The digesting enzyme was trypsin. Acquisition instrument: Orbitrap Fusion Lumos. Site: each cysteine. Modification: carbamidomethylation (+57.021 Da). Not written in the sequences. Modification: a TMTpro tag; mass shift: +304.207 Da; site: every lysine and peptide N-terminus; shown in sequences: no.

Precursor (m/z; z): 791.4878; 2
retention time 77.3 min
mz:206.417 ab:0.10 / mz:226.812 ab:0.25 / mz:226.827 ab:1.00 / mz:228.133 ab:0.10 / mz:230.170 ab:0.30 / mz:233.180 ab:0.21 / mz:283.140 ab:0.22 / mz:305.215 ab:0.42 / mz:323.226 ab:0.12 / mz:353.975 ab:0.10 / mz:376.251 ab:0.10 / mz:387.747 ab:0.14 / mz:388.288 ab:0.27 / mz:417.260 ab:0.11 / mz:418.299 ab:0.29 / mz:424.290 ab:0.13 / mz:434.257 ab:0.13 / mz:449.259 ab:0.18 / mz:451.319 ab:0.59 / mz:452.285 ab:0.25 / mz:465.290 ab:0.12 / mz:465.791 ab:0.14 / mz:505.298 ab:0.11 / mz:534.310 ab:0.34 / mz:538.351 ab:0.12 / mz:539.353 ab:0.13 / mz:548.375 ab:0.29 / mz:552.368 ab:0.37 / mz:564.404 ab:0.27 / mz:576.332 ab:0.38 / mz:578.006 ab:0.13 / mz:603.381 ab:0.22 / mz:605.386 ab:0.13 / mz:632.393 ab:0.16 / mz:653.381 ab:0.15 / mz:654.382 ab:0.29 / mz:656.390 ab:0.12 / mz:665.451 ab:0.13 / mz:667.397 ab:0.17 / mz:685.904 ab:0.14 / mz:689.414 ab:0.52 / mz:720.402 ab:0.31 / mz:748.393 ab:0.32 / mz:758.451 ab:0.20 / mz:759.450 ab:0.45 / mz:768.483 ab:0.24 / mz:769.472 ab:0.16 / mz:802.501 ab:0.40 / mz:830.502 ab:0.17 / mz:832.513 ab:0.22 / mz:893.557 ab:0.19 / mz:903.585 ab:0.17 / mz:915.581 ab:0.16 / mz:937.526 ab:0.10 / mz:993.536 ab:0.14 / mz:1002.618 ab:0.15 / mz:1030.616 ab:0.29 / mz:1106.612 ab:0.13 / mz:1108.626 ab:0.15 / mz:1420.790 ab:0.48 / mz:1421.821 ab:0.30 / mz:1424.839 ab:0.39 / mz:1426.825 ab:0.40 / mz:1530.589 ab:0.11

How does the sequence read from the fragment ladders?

A precursor at m/z 791.4878 with charge 2+ means a neutral mass of 1580.961 Da.

From a start of water plus a proton (19.018), the y ions read from the C-terminal end:
y1 451.319: +432.301 = K(+304.21)
y2 552.368: +101.049 = T
y3 667.397: +115.029 = D
y5 893.557: +226.160 = a mass that would fit L/I + L/I
Whole peptide (MH+) minus the last y ion: 688.41 = a gap, not read here

Stepping through the b ions from the N-terminus, beginning from a proton (1.007):
b1 434.257: +433.250 = a mass that would fit E, after taking off the terminal +304.21
b2 505.298: +71.041 = A
b3 576.332: +71.034 = A
b4 689.414: +113.082 = L/I
b5 802.501: +113.087 = L/I
b6 915.581: +113.080 = L/I
b7 1030.616: +115.035 = D
Delta (MH+ - H2O - last b): 533.34 = maybe K(+304.21) + T; order not shown

Result: {433.250}AALLLDTK, incomplete where a mass is shown. Read L as L or I.

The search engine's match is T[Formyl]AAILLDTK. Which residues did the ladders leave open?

[TMTpro]-T[Formyl] accounts for the 433.250 gap (calc. 433.250).
Its calculated mass is 1580.963 Da, and the precursor gives 1580.961.

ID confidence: 90%
Assignments:
ion	m/z
tag ion	305.215
b1+	434.257
y1+	451.319
b2+	505.298
y7++	539.353
y2+	552.368
b3+	576.332
y3+	667.397
b4+	689.414
b5+	802.501
y5+	893.557
b6+	915.581
a7+	1002.618
b7+	1030.616